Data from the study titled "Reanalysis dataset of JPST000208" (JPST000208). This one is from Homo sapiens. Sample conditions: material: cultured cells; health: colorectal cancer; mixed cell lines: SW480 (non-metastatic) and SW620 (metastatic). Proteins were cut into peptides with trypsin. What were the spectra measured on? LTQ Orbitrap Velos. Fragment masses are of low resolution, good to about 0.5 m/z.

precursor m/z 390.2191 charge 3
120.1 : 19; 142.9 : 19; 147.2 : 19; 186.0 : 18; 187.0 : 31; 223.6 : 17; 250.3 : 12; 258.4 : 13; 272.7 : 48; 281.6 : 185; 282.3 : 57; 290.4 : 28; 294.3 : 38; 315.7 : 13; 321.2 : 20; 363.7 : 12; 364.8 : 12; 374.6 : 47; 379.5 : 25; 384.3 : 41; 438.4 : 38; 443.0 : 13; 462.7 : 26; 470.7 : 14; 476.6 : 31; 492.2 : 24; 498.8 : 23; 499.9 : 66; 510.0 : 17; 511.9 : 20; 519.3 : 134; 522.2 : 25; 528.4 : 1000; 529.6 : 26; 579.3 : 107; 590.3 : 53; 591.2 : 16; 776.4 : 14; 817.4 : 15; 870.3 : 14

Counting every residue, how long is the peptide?
11 residues in total.

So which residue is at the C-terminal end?
That is lysine (K).

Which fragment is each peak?
528.4  y10²⁺
281.6  y5-H2O²⁺ or y5-NH3²⁺
519.3  y10-H2O²⁺
579.3  y5
499.9  y9²⁺
590.3  b6
384.3  p-H2O³⁺
294.3  y2
438.4  b9²⁺
290.4  y5²⁺
522.2  y4
591.2  b6 M+1

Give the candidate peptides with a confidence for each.
IGKGSFGEVFK [99%]